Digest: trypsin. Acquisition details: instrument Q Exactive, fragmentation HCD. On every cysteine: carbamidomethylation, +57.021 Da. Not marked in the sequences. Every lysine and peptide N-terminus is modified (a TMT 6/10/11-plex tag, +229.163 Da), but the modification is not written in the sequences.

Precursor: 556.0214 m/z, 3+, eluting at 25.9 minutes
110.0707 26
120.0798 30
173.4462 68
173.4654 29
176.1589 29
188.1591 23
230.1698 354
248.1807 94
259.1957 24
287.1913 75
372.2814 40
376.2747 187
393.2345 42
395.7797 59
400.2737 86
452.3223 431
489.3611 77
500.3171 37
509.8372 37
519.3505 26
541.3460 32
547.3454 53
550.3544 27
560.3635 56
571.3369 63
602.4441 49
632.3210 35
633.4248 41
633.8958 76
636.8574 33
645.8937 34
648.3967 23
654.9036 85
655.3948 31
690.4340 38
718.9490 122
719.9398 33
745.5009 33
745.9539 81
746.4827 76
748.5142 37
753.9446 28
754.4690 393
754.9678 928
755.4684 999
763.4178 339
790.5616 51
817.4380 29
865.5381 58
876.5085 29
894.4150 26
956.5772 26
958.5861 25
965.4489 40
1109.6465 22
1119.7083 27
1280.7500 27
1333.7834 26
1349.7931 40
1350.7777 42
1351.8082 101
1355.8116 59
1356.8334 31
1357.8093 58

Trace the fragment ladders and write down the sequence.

Since the precursor at m/z 556.0214 has charge 3+, its neutral mass is 1665.042 Da.

Beginning at water plus a proton (19.018), read the y ions from the C-terminus:
y1 376.2747: +357.2569 = K(+229.16)
y3 790.5616: +414.2869 = a gap that could be G + K(+229.16)
y? 1119.7083: +329.1467 = a gap (residues unknown)
From the final y ion to the full peptide (MH+): 546.34 = a gap (residues unknown)

The b series is read from the N-terminus and starts from a proton (1.007):
b1 287.1913: +286.1840 = G with the terminal +229.16
b2 400.2737: +113.0824 = L/I
b3 547.3454: +147.0717 = F
b4 648.3967: +101.0513 = T
b5 763.4178: +115.0211 = D
b6 876.5085: +113.0907 = L/I
Last b -> MH+ - H2O (whole peptide): 771.53 = a gap (residues unknown)

What the steps support is GLFTDL<gap 414.2869>K; they leave the rest open. L = Leu or Ile.

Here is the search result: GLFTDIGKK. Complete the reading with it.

414.2869 Da is GK[TMT6plex], whose residues add up to 414.279.
Calculated mass 1665.043 Da; observed 1665.042 Da.

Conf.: 99%
Matched peaks:
120.0798  imm. F
230.1698  intact tag
259.1957  a1
287.1913  b1
372.2814  a2
376.2747  y1
395.7797  y3++
400.2737  b2
452.3223  y4++
509.8372  y5++
519.3505  a3
547.3454  b3
550.3544  precursor-NH3+++
560.3635  y6++
633.8958  y7++
645.8937  b8++
648.3967  b4
690.4340  y8++
763.4178  b5
790.5616  y3
876.5085  b6
1119.7083  y6